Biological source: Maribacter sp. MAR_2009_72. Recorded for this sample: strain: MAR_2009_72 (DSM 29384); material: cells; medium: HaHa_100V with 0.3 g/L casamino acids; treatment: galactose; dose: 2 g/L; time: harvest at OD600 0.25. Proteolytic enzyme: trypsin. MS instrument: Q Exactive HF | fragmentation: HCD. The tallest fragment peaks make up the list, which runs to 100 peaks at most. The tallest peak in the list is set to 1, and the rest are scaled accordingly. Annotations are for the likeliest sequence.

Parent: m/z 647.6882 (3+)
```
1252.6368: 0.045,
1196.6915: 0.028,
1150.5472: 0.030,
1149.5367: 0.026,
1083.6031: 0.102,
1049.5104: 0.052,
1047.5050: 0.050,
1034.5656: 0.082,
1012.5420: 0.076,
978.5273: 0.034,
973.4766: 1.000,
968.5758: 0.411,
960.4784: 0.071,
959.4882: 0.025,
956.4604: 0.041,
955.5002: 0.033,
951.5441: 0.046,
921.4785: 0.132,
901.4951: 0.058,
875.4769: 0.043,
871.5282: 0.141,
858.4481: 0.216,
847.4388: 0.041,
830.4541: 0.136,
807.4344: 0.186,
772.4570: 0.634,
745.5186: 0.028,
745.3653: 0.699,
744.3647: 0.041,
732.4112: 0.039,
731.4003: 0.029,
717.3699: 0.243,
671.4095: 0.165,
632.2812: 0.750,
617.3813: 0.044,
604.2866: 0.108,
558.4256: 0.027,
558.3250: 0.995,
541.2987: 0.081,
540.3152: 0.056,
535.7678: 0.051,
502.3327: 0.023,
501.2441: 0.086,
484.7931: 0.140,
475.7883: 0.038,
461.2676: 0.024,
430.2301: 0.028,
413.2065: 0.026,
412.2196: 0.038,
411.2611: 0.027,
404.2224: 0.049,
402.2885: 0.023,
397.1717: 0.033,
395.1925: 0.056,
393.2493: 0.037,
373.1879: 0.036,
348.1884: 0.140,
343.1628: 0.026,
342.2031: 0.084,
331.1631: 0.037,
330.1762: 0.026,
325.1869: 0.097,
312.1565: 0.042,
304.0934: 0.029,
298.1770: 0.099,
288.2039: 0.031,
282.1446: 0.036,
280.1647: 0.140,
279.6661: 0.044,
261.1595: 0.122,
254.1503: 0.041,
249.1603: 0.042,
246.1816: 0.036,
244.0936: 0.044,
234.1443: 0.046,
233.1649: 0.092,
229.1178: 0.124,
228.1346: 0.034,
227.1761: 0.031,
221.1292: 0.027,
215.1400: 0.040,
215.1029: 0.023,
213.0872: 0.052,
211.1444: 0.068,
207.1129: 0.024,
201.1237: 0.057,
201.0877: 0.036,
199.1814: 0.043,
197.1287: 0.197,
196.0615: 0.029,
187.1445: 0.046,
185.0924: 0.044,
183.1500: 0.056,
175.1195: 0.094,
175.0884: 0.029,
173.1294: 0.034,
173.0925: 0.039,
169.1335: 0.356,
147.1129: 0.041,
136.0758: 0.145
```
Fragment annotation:
147.1129 y1
234.1443 y2
348.1884 y3
461.2676 y4
558.3250 y5
279.6661 y5^2+
671.4095 y6
772.4570 y7
871.5282 y8
968.5758 y9
484.7931 y9^2+
1083.6031 y10
1196.6915 y11
501.2441 b5
632.2812 b6
745.3653 b7
373.1879 b7^2+
858.4481 b8
973.4766 b9
535.7678 b10^2+
330.1762 y3-18
331.1631 y3-17
540.3152 y5-18
541.2987 y5-17
951.5441 y9-17
475.7883 y9-18^2+
956.4604 b9-17
1252.6368 b12-18
604.2866 a6
717.3699 a7
830.4541 a8
169.1335 int. PV-28
173.0925 int. AE-28
173.1294 int. VT-28
183.1500 int. LP-28
185.0924 int. DP-28
187.1445 int. TL-28
197.1287 int. PV
199.1814 int. IL-28
201.0877 int. AE
201.1237 int. VT
211.1444 int. LP
213.0872 int. DP
215.1400 int. TL
227.1761 int. IL
228.1346 int. LN
229.1178 int. LD
280.1647 int. PVT-18
298.1770 int. PVT
312.1565 int. DPV
325.1869 int. PLN
342.2031 int. ILD
411.2611 int. PVTL
412.2196 int. PLNS
413.2065 int. DPVT
Candidates:
#1 RAESGMILDPVTLPLNSK	99%
Modifications: none | Error: +1.4 ppm | Backbone bonds with an ion: 13 of 17 | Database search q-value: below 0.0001 | Precursor neutral mass: 1940.043 Da